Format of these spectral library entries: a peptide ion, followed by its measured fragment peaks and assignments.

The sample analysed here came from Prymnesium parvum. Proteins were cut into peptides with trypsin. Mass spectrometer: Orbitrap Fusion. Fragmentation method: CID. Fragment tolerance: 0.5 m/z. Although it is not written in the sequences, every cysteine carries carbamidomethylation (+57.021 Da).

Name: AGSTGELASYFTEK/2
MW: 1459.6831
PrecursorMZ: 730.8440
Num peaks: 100
258.17 26 y2-18
276.08 26
286.19 23
299.14 95 b4-18
317.15 31 b4
338.08 24
356.13 29 b5-18
377.29 226 y3
378.20 23 y3 iso1
414.11 25
449.44 22
453.16 33
467.22 115
468.19 36
472.14 79
473.23 23
477.17 51
485.23 105 b6-18
486.20 32 b6-18 iso1
503.25 106 b6
504.21 27 b6 iso1
506.33 39 y4-18
523.30 33
524.30 372 y4
525.18 63 y4 iso1
540.22 32
551.22 38
557.42 27
568.30 179
580.30 274
581.26 271
581.81 700
582.35 316
585.27 237
587.98 28
588.35 38 a7
598.26 199 b7-18
599.31 46 b7-18 iso1
616.35 274 b7
617.35 26 b7 iso1
623.30 70
623.80 35
648.78 48
649.35 57
651.34 169
652.16 37
652.50 27
657.81 51
659.31 26
666.92 75 y12^2
667.38 26
669.28 184 b8-18 or y5-18
670.39 26
686.34 22
687.40 543 y5 or b8
688.34 140
696.06 23
703.78 55
704.27 59
712.86 241
713.43 213
721.44 38
721.82 356 precursor-18^2
722.34 297
722.84 51
738.29 58
756.10 48
756.43 87 b9-18 or y6-18
774.38 999 y6 or b9
775.35 298
845.49 909 y7
846.41 238 y7 iso1
848.40 23
876.48 446
877.54 176
901.47 27
902.20 24
919.43 98 b10-18
935.65 44
937.42 75 b10
958.08 37
958.55 580 y8
959.47 170 y8 iso1
959.97 36
984.42 26
989.64 106
990.61 50
1048.47 34
1066.54 50 b11-18
1084.49 98 b11
1085.62 31 b11 iso1
1087.56 141 y9
1087.98 26
1088.66 84
1144.57 270 y10
1145.52 179 y10 iso1
1175.62 40
1245.57 48 y11
1296.59 34 b13-18
1314.55 44 b13
Chance of being right: 99%

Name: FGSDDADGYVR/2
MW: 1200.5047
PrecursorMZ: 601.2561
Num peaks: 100
175.18 63 y1
226.17 46
260.26 49
262.30 49
263.15 78
274.09 105 y2 or b3-18
288.31 93
314.17 66
342.07 55
343.06 69
349.31 47
362.13 51
373.22 128
374.09 146
383.78 47
384.29 52
389.08 73 b4-18
407.04 83 b4
410.16 60
427.20 96
430.35 62
432.27 47
437.05 96 y3
455.32 71
456.31 63
456.86 61
470.20 245
470.81 123
471.41 108
472.90 54
478.11 86
486.97 69
490.13 52
492.20 54
494.21 133 y4
494.85 62
495.82 50
504.20 131 b5-18
510.34 65
512.01 48
515.30 79
519.24 57
521.32 85
522.12 78
537.30 467
539.88 54
540.82 69
542.25 70
544.87 83
547.27 106
552.68 94
557.36 106
565.52 51
566.38 67
569.68 67
571.14 47
571.66 71
573.30 279
575.06 78
576.27 89
579.78 78
583.14 351
583.59 526
584.47 216
585.21 102
586.26 68
589.55 55
589.87 98
591.72 76
592.26 999 precursor-18^2
592.78 734
595.33 192
595.66 142
609.28 229 y5
634.27 87
638.16 47
680.41 178 y6
685.86 155
689.35 62
702.44 55
708.40 59
711.01 80
721.37 68
732.19 209
733.25 64
762.38 107
770.94 149
785.32 48
788.44 50
795.26 76 y7
795.64 103
796.38 62
802.05 49
841.47 48
860.42 50
885.34 60
910.44 92 y8
997.51 143 y9
1027.29 58 b10
1056.32 47
Chance of being right: 99%

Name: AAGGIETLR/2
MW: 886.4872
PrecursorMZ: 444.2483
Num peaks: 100
136.06 32
143.17 288 b2
144.06 23
157.23 12
175.16 56 y1
185.25 12
186.12 18
199.30 12
200.12 66 b3
201.14 60
202.20 34
214.20 11
221.12 26
228.11 15
229.09 103
230.05 34
248.27 16
249.12 51
257.06 122 b4
258.11 27
260.04 14
272.15 12
277.14 29
280.08 12
286.13 41
288.19 52 y2
299.16 32
316.10 20
320.14 15
325.17 28
341.19 12
342.19 230 a5
343.24 78
343.96 27
351.17 42
351.63 32
352.19 13
364.18 25
365.36 14
369.74 28
370.23 727 b5
370.72 21
371.17 146
373.21 189 y7^2
373.74 92
389.32 159 y3
390.07 24
390.40 28
398.06 14
400.20 37
402.84 11
408.74 109 y8^2
409.19 41
412.17 16
413.76 37
418.46 13
426.46 17
429.54 14
435.29 340 precursor-18^2
435.85 171
438.51 21
457.31 16
471.24 20
499.20 90 b6
500.17 45
506.79 35
517.81 18
518.28 946 y4
519.27 321 y4 iso1
519.99 17
528.30 142
528.89 24
543.44 14
544.26 23
546.27 28
556.24 13
582.30 15
584.86 32
600.26 23 b7
603.35 75
617.35 18
625.33 12
631.40 186 y5
632.30 51 y5 iso1
658.34 43
659.34 108
660.34 50
661.35 24
662.16 18
662.46 11
688.40 107 y6
689.43 30 y6 iso1
695.43 12
696.45 11
713.44 26 b8
714.53 17
730.41 19
745.48 999 y7
746.47 440 y7 iso1
816.33 15
Chance of being right: 99%

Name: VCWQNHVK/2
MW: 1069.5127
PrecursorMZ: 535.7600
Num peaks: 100
175.17 72
201.23 57
221.02 71
222.11 35
223.04 28
225.97 24
228.97 47
232.03 29
243.15 217 b2-17
244.05 42
246.18 63 y2
249.11 41
260.12 411 b2
261.01 86
271.17 65
276.15 24
281.16 79
284.07 25
294.32 56
300.13 56
304.47 32
320.05 34
347.19 27
355.21 77
362.19 34
383.19 92 y3
385.13 31
390.05 26
401.01 24
405.71 78
406.26 87 y6^2
414.20 33
420.27 33
440.26 50
442.17 29
443.72 31
444.20 27
445.11 24
446.18 107 b3
447.04 43 b3 iso1
447.36 35
449.26 53
457.25 62
471.80 30
472.31 78
476.61 45
477.91 55
481.84 31
482.26 32
483.13 38
486.25 316 y7^2
486.79 196
490.04 57
490.76 36
492.32 145
497.32 220 y4
498.16 35 y4 iso1
499.27 29
503.15 156
505.05 35
505.60 48
512.41 28
513.92 59
517.68 52
518.24 185
518.69 47
519.25 274
521.21 41
526.73 261 precursor-18^2
527.34 655
529.98 54
557.14 41
558.42 27
574.27 29 b4
607.52 26
608.27 37
625.43 156 y5
626.27 40 y5 iso1
648.45 44
657.43 25
658.20 102
665.29 30
670.35 24 b5-18
671.40 100
685.30 26
703.24 25
730.93 31
794.13 47
794.48 58
795.36 47
811.46 999 y6
812.46 471 y6 iso1
813.16 28
825.43 89 b6
843.40 44
857.50 33
871.43 31
924.52 170 b7
925.44 124 b7 iso1
971.44 32 y7
Chance of being right: 99%

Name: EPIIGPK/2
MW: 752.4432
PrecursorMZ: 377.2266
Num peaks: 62
115.16 29
129.10 10
143.13 108
171.15 29
197.17 13
199.20 55 a2
209.14 26 b2-18
227.19 32
242.11 16
244.23 32 y2
264.15 15
294.17 59
295.15 13
301.23 875 y3
302.18 200
307.28 13
322.13 25 b3-18
323.15 12
329.85 19
330.22 14
353.95 17
357.17 22
361.78 83
365.86 18
367.57 11
367.90 40
368.23 999 precursor-18^2
368.73 973
369.77 10
371.03 20
371.47 21
371.84 26
407.25 204
408.27 78
414.31 129 y4
415.26 41 y4 iso1
430.52 13
435.24 441 b4-18
436.22 233
437.23 12
442.29 18
444.73 45
445.27 63
457.31 19
457.80 24
472.80 13
473.78 21
492.28 13
493.32 21
494.27 262
494.80 471
495.38 52
515.82 15
516.23 13
527.35 24 y5
528.30 84
529.85 40
530.38 57
583.33 36
584.29 25
640.36 46
641.30 36
Chance of being right: 95%